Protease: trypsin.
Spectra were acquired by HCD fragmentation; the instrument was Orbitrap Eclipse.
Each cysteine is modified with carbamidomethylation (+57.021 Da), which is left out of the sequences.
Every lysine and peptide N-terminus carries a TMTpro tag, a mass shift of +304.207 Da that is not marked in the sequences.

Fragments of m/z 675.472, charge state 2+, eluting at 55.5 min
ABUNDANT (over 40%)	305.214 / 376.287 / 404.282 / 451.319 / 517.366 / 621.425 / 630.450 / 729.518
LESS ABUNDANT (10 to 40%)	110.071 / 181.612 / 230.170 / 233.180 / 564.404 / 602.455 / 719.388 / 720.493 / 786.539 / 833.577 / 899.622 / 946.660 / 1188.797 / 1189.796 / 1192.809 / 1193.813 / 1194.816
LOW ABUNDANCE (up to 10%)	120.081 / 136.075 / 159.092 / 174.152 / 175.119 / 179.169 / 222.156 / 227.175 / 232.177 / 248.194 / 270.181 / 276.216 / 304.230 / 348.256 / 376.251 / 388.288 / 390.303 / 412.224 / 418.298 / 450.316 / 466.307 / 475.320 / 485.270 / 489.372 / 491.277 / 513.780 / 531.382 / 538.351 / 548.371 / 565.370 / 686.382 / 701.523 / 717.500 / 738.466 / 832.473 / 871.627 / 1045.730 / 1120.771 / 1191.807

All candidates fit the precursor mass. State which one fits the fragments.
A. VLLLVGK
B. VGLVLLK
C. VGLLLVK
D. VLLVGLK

Selected: D, VLLVGLK.

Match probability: 0.99
Labelled peaks:
227.175 → int(LL)
270.181 → int(LVG)
305.214 → intact tag
376.287 → a1
404.282 → b1
451.319 → y1
489.372 → a2
517.366 → b2
564.404 → y2
602.455 → a3
621.425 → y3
630.450 → b3
701.523 → a4
720.493 → y4
729.518 → b4
786.539 → b5
833.577 → y5
871.627 → a6
899.622 → b6
946.660 → y6